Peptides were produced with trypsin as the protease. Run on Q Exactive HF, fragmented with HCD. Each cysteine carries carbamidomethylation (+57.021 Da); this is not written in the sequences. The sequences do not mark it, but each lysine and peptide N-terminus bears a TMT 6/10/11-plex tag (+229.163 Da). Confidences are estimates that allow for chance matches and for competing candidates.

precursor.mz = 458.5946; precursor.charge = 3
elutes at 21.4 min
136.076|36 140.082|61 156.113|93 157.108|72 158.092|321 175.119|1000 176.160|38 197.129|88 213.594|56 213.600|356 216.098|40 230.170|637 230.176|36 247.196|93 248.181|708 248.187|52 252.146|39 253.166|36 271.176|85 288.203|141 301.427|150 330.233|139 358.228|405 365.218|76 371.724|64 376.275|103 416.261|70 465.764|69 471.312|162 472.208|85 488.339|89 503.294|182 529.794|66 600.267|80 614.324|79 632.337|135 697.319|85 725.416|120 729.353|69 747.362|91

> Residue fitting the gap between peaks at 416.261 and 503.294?
gap=87.033; residue=serine (S); residue mass=87.032

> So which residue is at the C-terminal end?
Arginine [R].

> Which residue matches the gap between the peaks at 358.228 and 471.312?
That is a gap of 113.084, so it matches leucine or isoleucine (L/I) (residue mass 113.084).

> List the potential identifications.
QLRDESQLR [firm]

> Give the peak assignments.
157.108 is y1-H2O, 158.092 is y1-NH3, 175.119 is y1, 216.098 is internal SQ, 230.170 is tag ion, 271.176 is y2-NH3, 288.203 is y2, 330.233 is a1, 358.228 is b1, 371.724 is b4++, 416.261 is y3, 471.312 is b2, 503.294 is y4, 614.324 is y5-H2O, 632.337 is y5, 725.416 is b4-NH3, 729.353 is y6-H2O, 747.362 is y6

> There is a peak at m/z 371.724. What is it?
Ion b4++ is the peak at m/z 371.724: the first 4 residues (QLRD), charge 2+.

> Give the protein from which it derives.
RUN and FYVE domain-containing protein 2 (Rufy2, Q8R4C2), residues 304 to 312.

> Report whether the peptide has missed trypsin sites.
missed=1; after R3.